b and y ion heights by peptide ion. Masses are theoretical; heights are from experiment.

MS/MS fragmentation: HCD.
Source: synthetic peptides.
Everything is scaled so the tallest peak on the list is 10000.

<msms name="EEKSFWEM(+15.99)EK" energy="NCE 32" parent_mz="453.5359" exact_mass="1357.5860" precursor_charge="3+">
<peakList>
  <Peak mz="147.113" intensity="5176" ann="y(1)"/>
  <Peak mz="276.155" intensity="2002" ann="y(2)"/>
  <Peak mz="369.660" intensity="352" ann="y(5)²⁺"/>
  <Peak mz="423.191" intensity="5552" ann="y(3)"/>
  <Peak mz="474.219" intensity="439" ann="b(4)"/>
  <Peak mz="550.758" intensity="612" ann="y(8)²⁺"/>
  <Peak mz="552.233" intensity="10000" ann="y(4)"/>
  <Peak mz="738.313" intensity="3398" ann="y(5)"/>
  <Peak mz="972.413" intensity="327" ann="y(7)"/>
</peakList>
</msms>

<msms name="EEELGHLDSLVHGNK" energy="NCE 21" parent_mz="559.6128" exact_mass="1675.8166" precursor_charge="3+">
<peakList>
  <Peak mz="228.122" intensity="426" ann="y(4)²⁺"/>
  <Peak mz="259.092" intensity="2115" ann="b(2)"/>
  <Peak mz="277.656" intensity="1057" ann="y(5)²⁺"/>
  <Peak mz="318.177" intensity="1158" ann="y(3)"/>
  <Peak mz="377.714" intensity="2756" ann="y(7)²⁺"/>
  <Peak mz="455.236" intensity="1873" ann="y(4)"/>
  <Peak mz="491.769" intensity="453" ann="y(9)²⁺"/>
  <Peak mz="501.219" intensity="334" ann="b(4)"/>
  <Peak mz="588.810" intensity="8833" ann="y(11)²⁺"/>
  <Peak mz="645.352" intensity="4382" ann="y(12)²⁺"/>
  <Peak mz="709.873" intensity="10000" ann="y(13)²⁺"/>
  <Peak mz="765.863" intensity="539" ann="b(14)²⁺"/>
  <Peak mz="774.394" intensity="1184" ann="y(14)²⁺"/>
  <Peak mz="869.448" intensity="478" ann="y(8)"/>
</peakList>
</msms>

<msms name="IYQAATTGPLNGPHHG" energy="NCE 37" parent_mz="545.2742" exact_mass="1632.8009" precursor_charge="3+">
<peakList>
  <Peak mz="213.098" intensity="5815" ann="y(2)"/>
  <Peak mz="277.155" intensity="2175" ann="b(2)"/>
  <Peak mz="350.157" intensity="2371" ann="y(3)"/>
  <Peak mz="405.213" intensity="2240" ann="b(3)"/>
  <Peak mz="414.709" intensity="2422" ann="y(8)²⁺"/>
  <Peak mz="443.220" intensity="1837" ann="y(9)²⁺"/>
  <Peak mz="447.210" intensity="3777" ann="y(4)"/>
  <Peak mz="504.231" intensity="6641" ann="y(5)"/>
  <Peak mz="618.274" intensity="10000" ann="y(6)"/>
  <Peak mz="731.358" intensity="2766" ann="y(7)"/>
  <Peak mz="828.411" intensity="5464" ann="y(8)"/>
  <Peak mz="885.433" intensity="6465" ann="y(9)"/>
  <Peak mz="986.480" intensity="2649" ann="y(10)"/>
  <Peak mz="1087.528" intensity="1562" ann="y(11)"/>
  <Peak mz="1158.565" intensity="1090" ann="y(12)"/>
  <Peak mz="1229.602" intensity="1166" ann="y(13)"/>
</peakList>
</msms>

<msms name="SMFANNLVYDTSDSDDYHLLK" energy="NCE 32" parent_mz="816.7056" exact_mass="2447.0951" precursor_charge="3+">
<peakList>
  <Peak mz="147.113" intensity="2277" ann="y(1)"/>
  <Peak mz="219.080" intensity="10000" ann="b(2)"/>
  <Peak mz="260.197" intensity="1965" ann="y(2)"/>
  <Peak mz="366.148" intensity="3901" ann="b(3)"/>
  <Peak mz="373.281" intensity="2128" ann="y(3)"/>
  <Peak mz="394.719" intensity="322" ann="y(6)²⁺"/>
  <Peak mz="437.185" intensity="421" ann="b(4)"/>
  <Peak mz="452.232" intensity="304" ann="y(7)²⁺"/>
  <Peak mz="495.748" intensity="575" ann="y(8)²⁺"/>
  <Peak mz="510.340" intensity="3582" ann="y(4)"/>
  <Peak mz="596.778" intensity="775" ann="y(10)²⁺"/>
  <Peak mz="647.302" intensity="1161" ann="y(11)²⁺"/>
  <Peak mz="665.271" intensity="963" ann="b(6)"/>
  <Peak mz="673.403" intensity="3306" ann="y(5)"/>
  <Peak mz="704.815" intensity="457" ann="y(12)²⁺"/>
  <Peak mz="778.355" intensity="1271" ann="b(7)"/>
  <Peak mz="786.347" intensity="2279" ann="y(13)²⁺"/>
  <Peak mz="788.430" intensity="2267" ann="y(6)"/>
  <Peak mz="835.881" intensity="729" ann="y(14)²⁺"/>
  <Peak mz="877.424" intensity="330" ann="b(8)"/>
  <Peak mz="892.423" intensity="337" ann="y(15)²⁺"/>
  <Peak mz="903.457" intensity="1273" ann="y(7)"/>
  <Peak mz="990.489" intensity="4658" ann="y(8)"/>
  <Peak mz="1006.466" intensity="521" ann="y(17)²⁺"/>
  <Peak mz="1041.984" intensity="454" ann="y(18)²⁺"/>
  <Peak mz="1105.516" intensity="4180" ann="y(9)"/>
  <Peak mz="1192.548" intensity="4937" ann="y(10)"/>
  <Peak mz="1293.596" intensity="3643" ann="y(11)"/>
  <Peak mz="1408.623" intensity="4451" ann="y(12)"/>
  <Peak mz="1571.686" intensity="6621" ann="y(13)"/>
  <Peak mz="1670.754" intensity="2241" ann="y(14)"/>
  <Peak mz="1783.839" intensity="269" ann="y(15)"/>
</peakList>
</msms>

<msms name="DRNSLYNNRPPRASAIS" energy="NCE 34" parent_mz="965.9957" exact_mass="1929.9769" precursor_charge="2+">
<peakList>
  <Peak mz="272.135" intensity="616" ann="b(2)"/>
  <Peak mz="386.178" intensity="589" ann="b(3)"/>
  <Peak mz="473.210" intensity="180" ann="b(4)"/>
  <Peak mz="586.294" intensity="290" ann="b(5)"/>
  <Peak mz="701.394" intensity="187" ann="y(7)"/>
  <Peak mz="742.379" intensity="662" ann="b(12)²⁺"/>
  <Peak mz="749.358" intensity="432" ann="b(6)"/>
  <Peak mz="773.410" intensity="198" ann="y(14)²⁺"/>
  <Peak mz="798.447" intensity="4290" ann="y(8)"/>
  <Peak mz="821.414" intensity="392" ann="b(14)²⁺"/>
  <Peak mz="830.432" intensity="748" ann="y(15)²⁺"/>
  <Peak mz="856.932" intensity="732" ann="b(15)²⁺"/>
  <Peak mz="863.401" intensity="589" ann="b(7)"/>
  <Peak mz="908.482" intensity="10000" ann="y(16)²⁺"/>
  <Peak mz="913.474" intensity="1469" ann="b(16)²⁺"/>
  <Peak mz="954.548" intensity="635" ann="y(9)"/>
  <Peak mz="977.444" intensity="901" ann="b(8)"/>
  <Peak mz="1133.545" intensity="657" ann="b(9)"/>
</peakList>
</msms>

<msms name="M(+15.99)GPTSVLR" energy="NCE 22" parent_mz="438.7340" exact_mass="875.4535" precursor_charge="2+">
<peakList>
  <Peak mz="175.119" intensity="1199" ann="y(1)"/>
  <Peak mz="205.064" intensity="4512" ann="b(2)"/>
  <Peak mz="288.203" intensity="1270" ann="y(2)"/>
  <Peak mz="336.706" intensity="7764" ann="y(6)²⁺"/>
  <Peak mz="387.271" intensity="1705" ann="y(3)"/>
  <Peak mz="403.165" intensity="316" ann="b(4)"/>
  <Peak mz="474.303" intensity="3208" ann="y(4)"/>
  <Peak mz="575.351" intensity="1600" ann="y(5)"/>
  <Peak mz="672.404" intensity="10000" ann="y(6)"/>
  <Peak mz="729.425" intensity="5181" ann="y(7)"/>
</peakList>
</msms>

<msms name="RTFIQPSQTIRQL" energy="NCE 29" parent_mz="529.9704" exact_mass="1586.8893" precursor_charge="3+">
<peakList>
  <Peak mz="132.102" intensity="396" ann="y(1)"/>
  <Peak mz="203.116" intensity="31" ann="b(3)²⁺"/>
  <Peak mz="258.156" intensity="120" ann="b(2)"/>
  <Peak mz="259.658" intensity="610" ann="b(4)²⁺"/>
  <Peak mz="260.160" intensity="213" ann="y(2)"/>
  <Peak mz="265.176" intensity="35" ann="y(4)²⁺"/>
  <Peak mz="315.700" intensity="97" ann="y(5)²⁺"/>
  <Peak mz="323.687" intensity="1392" ann="b(5)²⁺"/>
  <Peak mz="372.214" intensity="215" ann="b(6)²⁺"/>
  <Peak mz="379.730" intensity="82" ann="y(6)²⁺"/>
  <Peak mz="405.224" intensity="3938" ann="b(3)"/>
  <Peak mz="415.730" intensity="309" ann="b(7)²⁺"/>
  <Peak mz="416.262" intensity="1375" ann="y(3)"/>
  <Peak mz="423.246" intensity="61" ann="y(7)²⁺"/>
  <Peak mz="471.772" intensity="3882" ann="y(8)²⁺"/>
  <Peak mz="518.309" intensity="8716" ann="b(4)"/>
  <Peak mz="529.346" intensity="3242" ann="y(4)"/>
  <Peak mz="630.393" intensity="4353" ann="y(5)"/>
  <Peak mz="646.367" intensity="10000" ann="b(5)"/>
  <Peak mz="664.875" intensity="429" ann="b(11)²⁺"/>
  <Peak mz="665.878" intensity="61" ann="y(11)²⁺"/>
  <Peak mz="728.905" intensity="359" ann="b(12)²⁺"/>
  <Peak mz="758.452" intensity="4092" ann="y(6)"/>
  <Peak mz="830.452" intensity="583" ann="b(7)"/>
  <Peak mz="845.484" intensity="1613" ann="y(7)"/>
  <Peak mz="942.537" intensity="4827" ann="y(8)"/>
  <Peak mz="958.510" intensity="244" ann="b(8)"/>
  <Peak mz="1059.558" intensity="84" ann="b(9)"/>
</peakList>
</msms>

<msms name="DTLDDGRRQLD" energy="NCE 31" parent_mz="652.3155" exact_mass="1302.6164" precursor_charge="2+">
<peakList>
  <Peak mz="134.045" intensity="104" ann="y(1)"/>
  <Peak mz="217.082" intensity="813" ann="b(2)"/>
  <Peak mz="247.129" intensity="241" ann="y(2)"/>
  <Peak mz="330.166" intensity="126" ann="b(3)"/>
  <Peak mz="372.709" intensity="5879" ann="y(6)²⁺"/>
  <Peak mz="430.223" intensity="4585" ann="y(7)²⁺"/>
  <Peak mz="445.193" intensity="141" ann="b(4)"/>
  <Peak mz="465.225" intensity="679" ann="b(8)²⁺"/>
  <Peak mz="487.736" intensity="301" ann="y(8)²⁺"/>
  <Peak mz="529.255" intensity="1223" ann="b(9)²⁺"/>
  <Peak mz="531.289" intensity="291" ann="y(4)"/>
  <Peak mz="544.278" intensity="374" ann="y(9)²⁺"/>
  <Peak mz="560.220" intensity="124" ann="b(5)"/>
  <Peak mz="585.797" intensity="2125" ann="b(10)²⁺"/>
  <Peak mz="594.802" intensity="10000" ann="y(10)²⁺"/>
  <Peak mz="744.411" intensity="182" ann="y(6)"/>
  <Peak mz="773.342" intensity="132" ann="b(7)"/>
  <Peak mz="929.444" intensity="132" ann="b(8)"/>
</peakList>
</msms>

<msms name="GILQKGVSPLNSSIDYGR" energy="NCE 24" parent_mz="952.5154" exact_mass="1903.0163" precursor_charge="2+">
<peakList>
  <Peak mz="171.113" intensity="482" ann="b(2)"/>
  <Peak mz="175.119" intensity="587" ann="y(1)"/>
  <Peak mz="232.140" intensity="655" ann="y(2)"/>
  <Peak mz="284.197" intensity="1573" ann="b(3)"/>
  <Peak mz="395.204" intensity="4480" ann="y(3)"/>
  <Peak mz="412.255" intensity="2087" ann="b(4)"/>
  <Peak mz="510.231" intensity="656" ann="y(4)"/>
  <Peak mz="540.350" intensity="892" ann="b(5)"/>
  <Peak mz="597.372" intensity="1111" ann="b(6)"/>
  <Peak mz="696.440" intensity="4473" ann="b(7)"/>
  <Peak mz="710.347" intensity="580" ann="y(6)"/>
  <Peak mz="746.891" intensity="3074" ann="y(14)²⁺"/>
  <Peak mz="783.472" intensity="2937" ann="b(8)"/>
  <Peak mz="797.379" intensity="718" ann="y(7)"/>
  <Peak mz="810.921" intensity="2455" ann="y(15)²⁺"/>
  <Peak mz="867.463" intensity="3879" ann="y(16)²⁺"/>
  <Peak mz="911.422" intensity="1355" ann="y(8)"/>
  <Peak mz="993.609" intensity="421" ann="b(10)"/>
  <Peak mz="1107.652" intensity="488" ann="b(11)"/>
  <Peak mz="1121.559" intensity="6177" ann="y(10)"/>
  <Peak mz="1208.591" intensity="8032" ann="y(11)"/>
  <Peak mz="1307.659" intensity="2010" ann="y(12)"/>
  <Peak mz="1364.680" intensity="10000" ann="y(13)"/>
  <Peak mz="1394.800" intensity="509" ann="b(14)"/>
  <Peak mz="1492.775" intensity="2317" ann="y(14)"/>
  <Peak mz="1509.827" intensity="2793" ann="b(15)"/>
  <Peak mz="1620.834" intensity="513" ann="y(15)"/>
</peakList>
</msms>